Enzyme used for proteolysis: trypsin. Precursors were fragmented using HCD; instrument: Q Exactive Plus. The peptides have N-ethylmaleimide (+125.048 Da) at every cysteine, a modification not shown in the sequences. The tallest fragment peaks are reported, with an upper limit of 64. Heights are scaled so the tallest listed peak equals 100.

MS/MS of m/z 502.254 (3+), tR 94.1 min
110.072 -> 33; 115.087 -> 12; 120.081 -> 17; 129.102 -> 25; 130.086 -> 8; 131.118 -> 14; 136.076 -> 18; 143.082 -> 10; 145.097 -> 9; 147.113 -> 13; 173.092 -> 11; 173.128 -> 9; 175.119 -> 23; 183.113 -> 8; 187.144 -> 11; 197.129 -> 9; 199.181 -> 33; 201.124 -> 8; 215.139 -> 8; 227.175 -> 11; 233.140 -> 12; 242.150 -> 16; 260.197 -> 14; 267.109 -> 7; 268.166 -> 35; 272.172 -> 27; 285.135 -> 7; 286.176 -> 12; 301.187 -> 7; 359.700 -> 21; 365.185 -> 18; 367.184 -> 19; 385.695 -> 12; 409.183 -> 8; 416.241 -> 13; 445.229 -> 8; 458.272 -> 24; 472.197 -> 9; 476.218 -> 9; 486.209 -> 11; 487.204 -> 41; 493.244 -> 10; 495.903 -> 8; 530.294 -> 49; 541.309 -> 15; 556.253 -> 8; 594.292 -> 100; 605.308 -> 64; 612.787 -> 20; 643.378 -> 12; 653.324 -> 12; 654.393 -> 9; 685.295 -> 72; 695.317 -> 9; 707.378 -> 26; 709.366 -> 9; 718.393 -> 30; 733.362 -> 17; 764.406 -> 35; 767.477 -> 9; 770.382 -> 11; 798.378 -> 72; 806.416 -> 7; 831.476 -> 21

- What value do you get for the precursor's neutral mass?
  1503.740 Da, which is the difference m/z − 1.00728 multiplied by 3.

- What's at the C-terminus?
  Residue: lysine (K).

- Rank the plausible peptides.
  AAEHFEIITQM(+15.99)AK 0.99

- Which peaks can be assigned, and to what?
  594.29 -> y5 | 685.30 -> b6 | 798.38 -> b7 | 530.29 -> y5-CH4SO | 110.07 -> imm H | 707.38 -> y6 | 129.10 -> y1-H2O | 365.19 -> y3 | 120.08 -> imm F | 147.11 -> y1 | 115.09 -> a2 | 643.38 -> y6-CH4SO | 770.38 -> a7 | 143.08 -> b2 | 493.24 -> y4 | 476.22 -> y4-NH3 | 409.18 -> b4 | 201.12 -> y2-NH3 | 556.25 -> b5 | 130.09 -> y1-NH3 | 301.19 -> y3-CH4SO